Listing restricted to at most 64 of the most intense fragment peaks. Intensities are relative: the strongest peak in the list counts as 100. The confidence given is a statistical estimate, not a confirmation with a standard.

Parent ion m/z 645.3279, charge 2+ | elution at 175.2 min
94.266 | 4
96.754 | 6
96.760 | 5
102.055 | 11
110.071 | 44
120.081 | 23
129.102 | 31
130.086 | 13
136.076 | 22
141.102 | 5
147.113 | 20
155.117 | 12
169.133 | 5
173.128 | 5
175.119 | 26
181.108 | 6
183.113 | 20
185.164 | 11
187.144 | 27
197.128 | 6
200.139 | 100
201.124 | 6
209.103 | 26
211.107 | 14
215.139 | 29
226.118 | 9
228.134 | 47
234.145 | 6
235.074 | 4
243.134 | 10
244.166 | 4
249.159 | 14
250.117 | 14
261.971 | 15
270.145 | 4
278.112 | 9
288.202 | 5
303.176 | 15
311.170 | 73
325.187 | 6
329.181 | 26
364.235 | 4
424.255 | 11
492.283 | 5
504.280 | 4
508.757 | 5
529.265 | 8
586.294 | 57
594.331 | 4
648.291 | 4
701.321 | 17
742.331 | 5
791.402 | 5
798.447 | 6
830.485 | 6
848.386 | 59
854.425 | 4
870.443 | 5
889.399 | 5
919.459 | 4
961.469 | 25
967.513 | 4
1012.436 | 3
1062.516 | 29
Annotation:
imm E 102.06
imm F 120.08
y1 175.12
int(LT-CO) 187.14
int(LT-H2O) 197.13
a2 200.14
b2-NH3 211.11
int(LT) 215.14
b2 228.13
y2 303.18
b3-H2O 311.17
b3 329.18
b4-H2O 424.26
y4 529.27
y5 586.29
y6 701.32
y7 848.39
y8 961.47
y9 1062.52
Best match: NLTIFDGPEQR
Match probability: 0.99
Runners-up: none
Mods: none | Calculated monoisotopic mass: 1288.6412 Da | Mass error: +0.1 ppm | Matched intensity: 59% | Source protein: Electron transfer flavoprotein-ubiquinone oxidoreductase (TRIADDRAFT_56357, B3RXW8) | Protein positions: 543-553 | Residues the ladder does not order: N1-L2, P8-E9

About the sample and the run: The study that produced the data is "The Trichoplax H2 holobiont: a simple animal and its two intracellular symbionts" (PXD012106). Sample origin: Trichoplax sp. H2. Sample details: material: whole animals. Peptides were produced with trypsin as the protease. Instrument and fragmentation method: Q Exactive, HCD.